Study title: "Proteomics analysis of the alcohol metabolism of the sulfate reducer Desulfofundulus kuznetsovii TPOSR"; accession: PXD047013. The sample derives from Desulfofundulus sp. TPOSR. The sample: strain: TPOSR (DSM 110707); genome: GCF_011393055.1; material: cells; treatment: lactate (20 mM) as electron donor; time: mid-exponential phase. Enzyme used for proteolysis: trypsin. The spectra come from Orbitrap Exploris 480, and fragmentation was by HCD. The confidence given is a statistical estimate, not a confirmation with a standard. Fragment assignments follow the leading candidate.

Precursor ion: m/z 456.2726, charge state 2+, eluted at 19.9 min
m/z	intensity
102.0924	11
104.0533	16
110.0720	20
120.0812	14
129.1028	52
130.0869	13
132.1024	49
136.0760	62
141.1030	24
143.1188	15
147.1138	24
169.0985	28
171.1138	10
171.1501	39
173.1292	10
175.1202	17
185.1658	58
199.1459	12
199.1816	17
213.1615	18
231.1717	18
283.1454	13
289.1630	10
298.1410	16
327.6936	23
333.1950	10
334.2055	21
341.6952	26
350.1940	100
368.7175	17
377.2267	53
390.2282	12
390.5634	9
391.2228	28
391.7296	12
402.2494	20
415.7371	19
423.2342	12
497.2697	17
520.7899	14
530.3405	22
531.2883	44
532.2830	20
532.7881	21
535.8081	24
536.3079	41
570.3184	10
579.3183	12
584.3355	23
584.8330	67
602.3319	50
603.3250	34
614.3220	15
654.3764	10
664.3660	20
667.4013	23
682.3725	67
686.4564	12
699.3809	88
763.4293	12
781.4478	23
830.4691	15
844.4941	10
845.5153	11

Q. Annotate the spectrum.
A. [(175.12, "y1"), (289.16, "y3"), (402.25, "y4"), (531.29, "y5"), (602.33, "y6"), (699.38, "y7"), (350.19, "y7 2+"), (213.16, "b2"), (391.22, "y8-NH3 2+"), (185.17, "a2"), (298.14, "PAE internal")]

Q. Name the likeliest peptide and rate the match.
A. LVPAELGGR
Assignment confidence: very strong
Alternatives: nothing close

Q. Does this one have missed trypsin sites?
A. Count: 0.

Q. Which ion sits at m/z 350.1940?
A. m/z 350.1940: y7 2+, the last 7 residues (PAELGGR), charge 2+.

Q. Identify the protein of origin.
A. Glucokinase (SAMN02745219_00582, A0A1M6C3P7, Desulfofundulus thermosubterraneus), residues 296 to 304.

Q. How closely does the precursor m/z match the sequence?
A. The calculated value is m/z 456.2691, and the resulting error is +7.7 ppm.